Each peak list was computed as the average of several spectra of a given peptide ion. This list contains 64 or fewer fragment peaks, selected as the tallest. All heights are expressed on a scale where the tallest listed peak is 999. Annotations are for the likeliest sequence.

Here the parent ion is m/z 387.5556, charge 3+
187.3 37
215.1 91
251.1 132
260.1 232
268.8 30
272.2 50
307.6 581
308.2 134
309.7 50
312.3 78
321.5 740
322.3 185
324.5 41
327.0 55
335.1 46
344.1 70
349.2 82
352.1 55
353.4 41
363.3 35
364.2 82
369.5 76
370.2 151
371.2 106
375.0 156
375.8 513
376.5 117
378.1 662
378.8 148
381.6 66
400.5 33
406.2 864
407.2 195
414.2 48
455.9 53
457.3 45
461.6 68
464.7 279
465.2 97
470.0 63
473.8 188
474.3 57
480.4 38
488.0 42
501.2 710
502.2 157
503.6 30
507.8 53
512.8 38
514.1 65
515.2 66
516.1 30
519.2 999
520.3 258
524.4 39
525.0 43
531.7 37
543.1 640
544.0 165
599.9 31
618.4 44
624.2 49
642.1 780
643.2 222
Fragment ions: 349.2 -> y3 | 406.2 -> y4 | 519.2 -> y5 | 260.1 -> y5^2 | 618.4 -> y6 | 473.8 -> y9^2 | 215.1 -> b2 | 414.2 -> b4 | 543.1 -> b5 | 642.1 -> b6 | 321.5 -> b6^2 | 378.1 -> b7^2 | 407.2 -> y4 isotope | 520.3 -> y5 isotope | 544.0 -> b5 isotope | 643.2 -> b6 isotope
Rank 1: TLAQEVLGTTK [99%]
Modifications: none
Protein's organism: Escherichia coli

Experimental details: Taxonomy: Escherichia coli. Fragmentation was done with CID. Fragment m/z values are accurate only to about 0.5.